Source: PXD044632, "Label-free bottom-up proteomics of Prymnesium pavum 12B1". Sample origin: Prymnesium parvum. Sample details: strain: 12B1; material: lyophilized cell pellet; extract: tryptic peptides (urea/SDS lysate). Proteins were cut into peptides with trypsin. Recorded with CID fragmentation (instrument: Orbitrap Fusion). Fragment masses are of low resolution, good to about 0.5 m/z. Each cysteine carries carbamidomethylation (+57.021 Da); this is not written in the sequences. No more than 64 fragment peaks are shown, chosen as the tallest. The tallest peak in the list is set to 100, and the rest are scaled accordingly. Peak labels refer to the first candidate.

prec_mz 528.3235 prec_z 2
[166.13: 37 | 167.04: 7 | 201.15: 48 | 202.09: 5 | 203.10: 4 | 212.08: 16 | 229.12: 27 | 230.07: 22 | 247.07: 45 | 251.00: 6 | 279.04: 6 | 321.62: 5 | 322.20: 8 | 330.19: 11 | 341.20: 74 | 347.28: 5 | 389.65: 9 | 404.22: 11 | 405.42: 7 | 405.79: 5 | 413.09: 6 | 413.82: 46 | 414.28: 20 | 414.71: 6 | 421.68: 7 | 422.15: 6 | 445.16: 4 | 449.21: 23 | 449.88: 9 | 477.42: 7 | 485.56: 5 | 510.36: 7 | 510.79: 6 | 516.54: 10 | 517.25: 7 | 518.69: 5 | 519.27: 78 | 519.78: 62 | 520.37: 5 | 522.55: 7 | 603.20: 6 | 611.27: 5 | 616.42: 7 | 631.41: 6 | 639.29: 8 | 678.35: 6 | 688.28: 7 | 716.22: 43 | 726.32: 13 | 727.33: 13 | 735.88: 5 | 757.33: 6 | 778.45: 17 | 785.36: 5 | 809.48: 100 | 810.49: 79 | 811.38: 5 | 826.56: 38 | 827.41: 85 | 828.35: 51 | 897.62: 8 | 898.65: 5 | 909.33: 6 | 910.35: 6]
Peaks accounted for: y3 +SIK (347.28); y4 +G (404.22); y5 +L (517.25); y6 +V (616.42); y8 +PL (826.56); y8 2+ (413.82); y9 +A (897.62); y9 2+ (449.21); y3-NH3 (330.19); b3-H2O (212.08); b5-H2O (422.15); b9-H2O (778.45); p-H2O 2+ (519.27); y9 isotope (898.65)
Candidates:
1. ASAPLVLGSIK [0.99]
Modified residues: none
Precursor error: -5.9 ppm
Bonds covered: 6 of 10
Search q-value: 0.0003
Protein match: PKZILLA-2 giant polyketide synthase (PKZILLA-2, A0AB34JL72)
Residues whose order the peaks leave open: A1-S2, P4-L5, S9-K11